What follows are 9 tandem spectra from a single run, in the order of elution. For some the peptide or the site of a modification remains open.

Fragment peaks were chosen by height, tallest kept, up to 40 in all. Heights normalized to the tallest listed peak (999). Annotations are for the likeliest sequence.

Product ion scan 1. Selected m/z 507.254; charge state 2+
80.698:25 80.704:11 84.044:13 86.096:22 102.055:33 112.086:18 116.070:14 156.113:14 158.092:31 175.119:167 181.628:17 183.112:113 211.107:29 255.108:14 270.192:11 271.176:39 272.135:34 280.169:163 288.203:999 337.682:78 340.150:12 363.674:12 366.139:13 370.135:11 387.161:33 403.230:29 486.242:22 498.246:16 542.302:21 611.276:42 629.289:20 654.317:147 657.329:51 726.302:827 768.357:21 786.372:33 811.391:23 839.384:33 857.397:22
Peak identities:
y1+ 175.12
y2+ 288.20
y3+ 403.23
y5+ 629.29
y7+ 857.40
b2+ 272.14
b5+ 611.28
b6+ 726.30
b7+ 839.38
y1-NH3+ 158.09
y2-H2O+ 270.19
y2-NH3+ 271.18
b2-NH3+ 255.11
a7+ 811.39
prec-H2O++ 498.25
internal-IED[Dehydrated] 340.15
immonium E-H2O 84.04
immonium L/I 86.10
immonium E 102.06
immonium R-NH3 112.09
Proposed peptide: RDIED[Dehydrated]DLR (prob. 0.55) / RDIE[Dehydrated]DDLR (prob. 0.35)
Observed mass: 1012.493 Da

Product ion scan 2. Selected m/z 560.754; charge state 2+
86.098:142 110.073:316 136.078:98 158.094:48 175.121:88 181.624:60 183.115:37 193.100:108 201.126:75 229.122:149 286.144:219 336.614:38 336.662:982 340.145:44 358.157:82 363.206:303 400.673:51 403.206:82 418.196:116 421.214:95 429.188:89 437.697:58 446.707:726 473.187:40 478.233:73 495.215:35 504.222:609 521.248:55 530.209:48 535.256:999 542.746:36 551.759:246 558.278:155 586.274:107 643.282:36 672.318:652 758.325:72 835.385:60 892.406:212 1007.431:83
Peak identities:
y1+ 175.12
y3+ 363.21
y4+ 478.23
y5+ 535.26
y6+ 672.32
y6++ 336.66
y7+ 835.39
y7++ 418.20
y8+ 892.41
y8++ 446.71
y9+ 1007.43
y9++ 504.22
b2+ 229.12
b3+ 286.14
b5+ 586.27
b7+ 758.33
y1-NH3+ 158.09
y8-H2O++ 437.70
y9-H2O++ 495.22
a2+ 201.13
a5+ 558.28
prec-H2O++ 551.76
internal-GYH 358.16
internal-DGYH 473.19
immonium L/I 86.10
immonium H 110.07
immonium Y 136.08
Proposed peptide: LDGYHGDTSR (prob. 0.99)
Modified residues: none
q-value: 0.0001
Observed mass: 1119.493 Da

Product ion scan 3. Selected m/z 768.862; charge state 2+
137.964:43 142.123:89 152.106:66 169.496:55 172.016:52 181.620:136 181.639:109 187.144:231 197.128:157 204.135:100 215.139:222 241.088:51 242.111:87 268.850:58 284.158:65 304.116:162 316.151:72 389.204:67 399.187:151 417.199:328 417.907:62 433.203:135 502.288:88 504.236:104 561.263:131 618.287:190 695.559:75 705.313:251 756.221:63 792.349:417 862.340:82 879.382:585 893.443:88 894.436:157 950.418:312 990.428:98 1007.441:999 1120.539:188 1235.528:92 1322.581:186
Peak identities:
y2+ 204.14
y4+ 433.20
y5+ 504.24
y6+ 561.26
y7+ 618.29
y8+ 705.31
y9+ 792.35
y10+ 879.38
y11+ 950.42
y12+ 1007.44
y13+ 1120.54
y15+ 1322.58
b2+ 215.14
b4+ 417.20
y10-NH3+ 862.34
y12-NH3+ 990.43
b2-H2O+ 197.13
b3-H2O+ 284.16
b4-H2O+ 399.19
a2+ 187.14
a4+ 389.20
internal-TSD 304.12
internal-SDL 316.15
Proposed peptide: LTSDLGASSSGGANN[Deamidated]GK (prob. 0.90) / LTSDLGASSSGGAN[Deamidated]NGK (prob. 0.10)
Modified residues: deamidation on N15
Observed mass: 1535.709 Da

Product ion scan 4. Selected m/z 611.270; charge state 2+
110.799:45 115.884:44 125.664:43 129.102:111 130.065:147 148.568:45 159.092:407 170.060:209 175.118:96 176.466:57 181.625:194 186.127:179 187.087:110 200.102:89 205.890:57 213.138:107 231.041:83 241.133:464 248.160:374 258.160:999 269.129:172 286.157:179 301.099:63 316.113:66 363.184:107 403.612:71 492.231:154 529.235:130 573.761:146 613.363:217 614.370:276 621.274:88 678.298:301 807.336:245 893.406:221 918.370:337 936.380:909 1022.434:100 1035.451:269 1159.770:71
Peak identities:
y2+ 248.16
y3+ 363.18
y4+ 492.23
y5+ 621.27
y6+ 678.30
y7+ 807.34
y8+ 936.38
y9+ 1035.45
b2+ 286.16
y1-H2O+ 129.10
y8-H2O+ 918.37
a2+ 258.16
internal-EEG 316.11
immonium W 159.09
Proposed peptide: WVEEGEEDTK (prob. 0.90)
Modified residues: none
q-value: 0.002
Observed mass: 1220.525 Da

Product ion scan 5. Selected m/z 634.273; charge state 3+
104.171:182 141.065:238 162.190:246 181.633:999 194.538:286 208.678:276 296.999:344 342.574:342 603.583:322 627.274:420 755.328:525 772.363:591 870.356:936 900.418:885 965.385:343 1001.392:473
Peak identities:
y5+ 627.27
y6+ 755.33
y7+ 870.36
y8+ 1001.39
b7+ 772.36
b8+ 900.42
Proposed peptide: NLRDESGQMDQSDYSR (prob. 0.90)
Modified residues: none
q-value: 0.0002
Observed mass: 1899.797 Da

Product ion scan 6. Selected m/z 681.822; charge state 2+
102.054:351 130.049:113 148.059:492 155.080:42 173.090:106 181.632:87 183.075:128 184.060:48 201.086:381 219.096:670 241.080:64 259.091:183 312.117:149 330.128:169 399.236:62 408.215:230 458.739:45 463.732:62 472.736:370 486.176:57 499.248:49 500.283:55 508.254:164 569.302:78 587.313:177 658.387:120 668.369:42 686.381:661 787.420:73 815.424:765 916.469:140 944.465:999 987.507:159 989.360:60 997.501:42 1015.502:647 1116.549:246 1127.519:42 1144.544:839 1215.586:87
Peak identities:
y1+ 148.06
y2+ 219.10
b3+ 399.24
b4+ 500.28
b5+ 587.31
b6+ 686.38
b7+ 815.42
b7++ 408.22
b8+ 944.47
b8++ 472.74
b9+ 1015.50
b9++ 508.25
b10+ 1144.54
b11+ 1215.59
y1-H2O+ 130.05
y2-H2O+ 201.09
y3-H2O+ 330.13
b5-H2O+ 569.30
b6-H2O+ 668.37
b8-H2O++ 463.73
b9-H2O+ 997.50
b9-H2O++ 499.25
b10-NH3+ 1127.52
a6+ 658.39
a8+ 916.47
a9+ 987.51
a10+ 1116.55
internal-EE-H2O 241.08
internal-EE 259.09
immonium E 102.05
Proposed peptide: RIETSVEEAEAE (prob. 0.99)
Modified residues: none
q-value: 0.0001
Observed mass: 1361.629 Da

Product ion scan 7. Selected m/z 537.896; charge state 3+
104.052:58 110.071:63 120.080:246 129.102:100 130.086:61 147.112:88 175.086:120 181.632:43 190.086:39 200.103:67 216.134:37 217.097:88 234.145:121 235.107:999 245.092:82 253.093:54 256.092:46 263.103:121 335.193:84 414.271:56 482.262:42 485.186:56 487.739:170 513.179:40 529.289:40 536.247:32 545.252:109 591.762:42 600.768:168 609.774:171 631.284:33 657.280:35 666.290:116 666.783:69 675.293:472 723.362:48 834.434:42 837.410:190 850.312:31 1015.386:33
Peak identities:
y1+ 147.11
y2+ 234.15
y3+ 335.19
y4+ 482.26
y7+ 723.36
y8+ 837.41
y9++ 487.74
y10++ 545.25
y11++ 609.77
y12++ 675.29
b2+ 263.10
y1-H2O+ 129.10
y1-NH3+ 130.09
y2-H2O+ 216.13
y10-H2O++ 536.25
y11-H2O++ 600.77
y12-H2O++ 666.29
y12-NH3++ 666.78
b2-H2O+ 245.09
a2+ 235.11
internal-DH 253.09
internal-MEDH 513.18
immonium M 104.05
immonium H 110.07
immonium F 120.08
Proposed peptide: DFMEDHNT[Dehydrated]GTFTSK (prob. 0.45) / DFMEDHNTGT[Dehydrated]FTSK (prob. 0.45)
Observed mass: 1610.666 Da

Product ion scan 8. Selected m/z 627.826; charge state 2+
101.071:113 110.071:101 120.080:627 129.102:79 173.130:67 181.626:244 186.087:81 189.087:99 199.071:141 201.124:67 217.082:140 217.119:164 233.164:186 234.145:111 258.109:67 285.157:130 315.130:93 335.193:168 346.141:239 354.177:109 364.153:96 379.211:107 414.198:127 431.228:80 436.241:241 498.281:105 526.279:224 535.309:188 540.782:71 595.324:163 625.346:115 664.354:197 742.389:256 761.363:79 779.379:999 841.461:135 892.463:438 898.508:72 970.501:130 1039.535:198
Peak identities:
y2+ 217.12
y3+ 354.18
y6+ 595.32
y7+ 742.39
y8+ 841.46
y9+ 970.50
b3+ 285.16
b4+ 414.20
y10-H2O++ 540.78
a2+ 129.10
internal-GQE 315.13
internal-GALH 379.21
immonium Q 101.07
immonium H 110.07
immonium F 120.08
Proposed peptide: VGQEVFGALHPT (prob. 0.99)
Modified residues: none
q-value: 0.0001
Observed mass: 1253.637 Da

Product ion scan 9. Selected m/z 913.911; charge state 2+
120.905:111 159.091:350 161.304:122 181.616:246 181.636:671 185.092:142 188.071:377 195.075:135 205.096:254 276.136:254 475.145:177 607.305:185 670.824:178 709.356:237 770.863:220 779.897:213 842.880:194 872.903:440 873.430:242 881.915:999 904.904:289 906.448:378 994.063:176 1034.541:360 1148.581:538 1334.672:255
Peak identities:
y1+ 205.10
y2+ 276.14
y7+ 906.45
y8+ 1034.54
y9+ 1148.58
y10+ 1334.67
b4-H2O+ 475.15
prec-CH4SO++ 881.92
prec-H2O++ 904.90
immonium W 159.09
Proposed peptide: ETDM[Oxidation]WNKRPEFTAW (prob. 0.90)
Modified residues: oxidation on M4
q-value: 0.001
Observed mass: 1825.807 Da

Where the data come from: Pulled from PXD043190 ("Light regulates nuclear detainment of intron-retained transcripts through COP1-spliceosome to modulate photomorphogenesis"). The material is from Arabidopsis thaliana. Sample details: genotype: DCS1 overexpression (YFP tag); treatment: immunoprecipitation bait DCS1 (YFP tag). Peptides were produced with trypsin as the protease. Spectra from Orbitrap Fusion, fragmentation method HCD.